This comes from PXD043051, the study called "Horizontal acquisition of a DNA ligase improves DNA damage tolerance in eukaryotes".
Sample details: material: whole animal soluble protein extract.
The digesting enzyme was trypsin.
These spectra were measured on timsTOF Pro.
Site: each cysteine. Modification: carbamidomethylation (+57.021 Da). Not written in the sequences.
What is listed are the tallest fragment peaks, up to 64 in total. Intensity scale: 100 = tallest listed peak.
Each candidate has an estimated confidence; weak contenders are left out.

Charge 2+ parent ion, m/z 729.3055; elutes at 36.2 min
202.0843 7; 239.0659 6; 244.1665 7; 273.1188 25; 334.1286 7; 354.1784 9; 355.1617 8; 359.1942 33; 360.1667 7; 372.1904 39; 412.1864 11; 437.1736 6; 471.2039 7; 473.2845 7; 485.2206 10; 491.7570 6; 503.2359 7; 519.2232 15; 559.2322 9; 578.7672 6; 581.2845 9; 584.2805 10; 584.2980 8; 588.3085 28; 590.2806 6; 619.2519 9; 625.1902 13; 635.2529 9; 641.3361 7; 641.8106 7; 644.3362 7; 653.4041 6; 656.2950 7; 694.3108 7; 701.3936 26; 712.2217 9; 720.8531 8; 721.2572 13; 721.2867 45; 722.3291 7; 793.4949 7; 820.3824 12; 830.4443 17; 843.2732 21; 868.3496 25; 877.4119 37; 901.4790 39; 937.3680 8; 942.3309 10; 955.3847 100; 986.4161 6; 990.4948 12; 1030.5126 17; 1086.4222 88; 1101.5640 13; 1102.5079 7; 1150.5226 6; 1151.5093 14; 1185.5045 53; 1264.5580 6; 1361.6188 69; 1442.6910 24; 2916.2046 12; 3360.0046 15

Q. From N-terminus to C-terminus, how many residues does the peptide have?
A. The peptide has 13 residues.

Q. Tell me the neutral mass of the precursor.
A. M = (m/z − 1.00728) × 2 = 1456.596 Da.

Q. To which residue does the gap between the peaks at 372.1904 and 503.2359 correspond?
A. Delta = 131.0455; match: methionine (M) (residue mass 131.0405).

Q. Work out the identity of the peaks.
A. b2 at 202.0843, y2 at 244.1665, b3 at 273.1188, b4-18 at 354.1784, b4-17 at 355.1617, y3 at 359.1942, b4 at 372.1904, b5-18 at 485.2206, b5 at 503.2359, y4 at 519.2232, y6 at 721.2867, y7 at 868.3496, y8-18 at 937.3680, y8 at 955.3847, y9 at 1086.4222, y10 at 1185.5045

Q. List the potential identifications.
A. NSAVMSFSDCDPK
Confidence in the match: confident
Next best: none in contention

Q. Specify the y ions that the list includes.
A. y2, y3, y4, y6, y7, y8, y9 and y10.

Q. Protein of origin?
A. Uncharacterized protein (IZO911_LOCUS42914, A0A815QD73, Adineta steineri), residues 446 to 458 (other genes whose proteins hold it: 3).